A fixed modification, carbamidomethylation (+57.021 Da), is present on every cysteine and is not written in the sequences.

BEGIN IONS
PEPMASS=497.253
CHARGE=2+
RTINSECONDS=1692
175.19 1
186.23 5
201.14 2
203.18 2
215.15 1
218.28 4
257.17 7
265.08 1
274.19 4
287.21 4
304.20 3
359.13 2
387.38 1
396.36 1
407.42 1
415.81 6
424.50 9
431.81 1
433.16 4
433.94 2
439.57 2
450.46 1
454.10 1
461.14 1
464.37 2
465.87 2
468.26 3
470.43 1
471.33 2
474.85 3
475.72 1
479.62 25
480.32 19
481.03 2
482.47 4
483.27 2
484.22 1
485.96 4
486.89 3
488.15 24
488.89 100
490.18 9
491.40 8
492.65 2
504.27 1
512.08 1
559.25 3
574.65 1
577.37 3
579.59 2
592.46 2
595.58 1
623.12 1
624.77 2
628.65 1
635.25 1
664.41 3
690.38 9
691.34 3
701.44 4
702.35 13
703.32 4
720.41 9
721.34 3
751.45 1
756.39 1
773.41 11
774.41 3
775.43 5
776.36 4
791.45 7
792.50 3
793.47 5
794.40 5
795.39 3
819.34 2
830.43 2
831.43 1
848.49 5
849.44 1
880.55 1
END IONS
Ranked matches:
1) LSESSPAFR [0.98]
Mods: none
Bond coverage: 4 of 8
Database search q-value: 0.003
From protein: tRNA (guanine(26)-N(2))-dimethyltransferase (Trmt1, Q3TX08)
Matched peaks:
m/z 304.20: y(2)-H2O
m/z 488.15: parent-H2O 2+
m/z 490.18: y(4)
m/z 559.25: y(5)-H2O
m/z 577.37: y(5)
m/z 664.41: y(6)
m/z 775.43: y(7)-H2O
m/z 793.47: y(7)

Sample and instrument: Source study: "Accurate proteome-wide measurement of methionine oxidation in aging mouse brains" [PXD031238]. The sample was prepared from Mus musculus. Sample conditions: strain: C57BL/6; material: brain cortex. Enzymatic digestion was performed using trypsin. MS/MS on Orbitrap Fusion Lumos, fragmentation by CID. Fragments were measured at unit resolution, so match them within 0.5 m/z.